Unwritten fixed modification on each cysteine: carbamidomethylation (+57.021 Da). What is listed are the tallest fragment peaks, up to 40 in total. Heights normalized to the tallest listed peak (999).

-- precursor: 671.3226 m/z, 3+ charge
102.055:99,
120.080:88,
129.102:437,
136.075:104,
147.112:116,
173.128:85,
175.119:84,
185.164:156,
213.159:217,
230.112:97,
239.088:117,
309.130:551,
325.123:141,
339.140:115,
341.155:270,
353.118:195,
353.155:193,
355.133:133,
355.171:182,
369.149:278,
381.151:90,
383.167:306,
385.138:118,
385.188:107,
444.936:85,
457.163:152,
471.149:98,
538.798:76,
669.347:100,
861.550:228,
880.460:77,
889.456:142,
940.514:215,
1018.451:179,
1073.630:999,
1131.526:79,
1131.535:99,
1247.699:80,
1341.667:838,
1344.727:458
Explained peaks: 147.112 -> y1 +K, 129.102 -> y1-H2O, 102.055 -> immonium E
Candidates, best first:
1. SKTEEATEGMEEAVSSKAK 60%
2. something unlisted 40%
Precursor neutral mass: 2010.946 Da

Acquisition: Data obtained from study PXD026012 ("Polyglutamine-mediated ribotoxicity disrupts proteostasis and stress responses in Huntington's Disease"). Species in the dataset: Homo sapiens and Mus musculus. The study asks how polyglutamine-expanded huntingtin disrupts translation, leading to ribosome pausing, collisions and eIF5A depletion in Huntington's disease models. Proteomics was done on isolated polysomes, including RNase-digested polysomes, and on detergent-resistant aggregate fractions from HD mouse brain and cultured cells. Sample details: method: HCD, Orbitrap MS/MS peak list (MaxQuant). The peptides result from digestion with trypsin. Fragment peaks have been charge-reduced to 1+ wherever their charge could be determined.